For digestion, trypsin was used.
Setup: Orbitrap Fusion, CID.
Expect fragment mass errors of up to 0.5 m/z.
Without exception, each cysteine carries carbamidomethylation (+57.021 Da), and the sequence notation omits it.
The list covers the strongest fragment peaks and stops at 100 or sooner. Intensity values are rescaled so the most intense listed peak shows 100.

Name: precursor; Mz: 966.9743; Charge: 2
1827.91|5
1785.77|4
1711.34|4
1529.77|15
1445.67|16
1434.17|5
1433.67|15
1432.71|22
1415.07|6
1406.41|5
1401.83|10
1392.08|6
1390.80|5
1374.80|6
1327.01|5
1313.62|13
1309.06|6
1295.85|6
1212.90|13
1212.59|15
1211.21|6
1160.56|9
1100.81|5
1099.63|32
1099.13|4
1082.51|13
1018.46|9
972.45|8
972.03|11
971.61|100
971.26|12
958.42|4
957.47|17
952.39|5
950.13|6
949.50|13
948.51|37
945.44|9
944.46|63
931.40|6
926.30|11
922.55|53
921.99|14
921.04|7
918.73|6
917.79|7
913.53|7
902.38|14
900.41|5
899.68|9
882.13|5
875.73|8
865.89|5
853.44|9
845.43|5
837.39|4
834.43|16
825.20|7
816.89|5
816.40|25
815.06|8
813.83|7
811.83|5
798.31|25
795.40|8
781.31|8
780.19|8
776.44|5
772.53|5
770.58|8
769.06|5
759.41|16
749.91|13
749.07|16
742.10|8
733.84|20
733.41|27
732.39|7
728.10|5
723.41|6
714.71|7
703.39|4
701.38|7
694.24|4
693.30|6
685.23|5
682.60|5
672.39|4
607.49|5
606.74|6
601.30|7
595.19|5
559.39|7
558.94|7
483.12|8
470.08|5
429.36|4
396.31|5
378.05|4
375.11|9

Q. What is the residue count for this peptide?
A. It contains 20 residues.

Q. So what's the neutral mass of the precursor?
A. Mass (neutral) 1931.934 Da, computed as (m/z − 1.00728) × 2.

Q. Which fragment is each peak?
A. 375.11 y4, 559.39 y6 +AI, 672.39 y7 +L, 759.41 y8 +S, 971.61 y10 +PD, 1099.63 y11 +Q, 1212.59 y12 +L, 1313.62 y13 +T, 1529.77 y15 +DT, 834.43 b9, 1374.80 b14, 1445.67 b15 +A, 1082.51 y11-NH3, 1827.91 y19-H2O, 703.39 b8-H2O, 816.40 b9-H2O, 944.46 b10-H2O, 693.30 a8, 1100.81 y11 iso1

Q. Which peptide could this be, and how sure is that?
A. SSGATDTTLQPDSLAINGGK
Certainty: 99%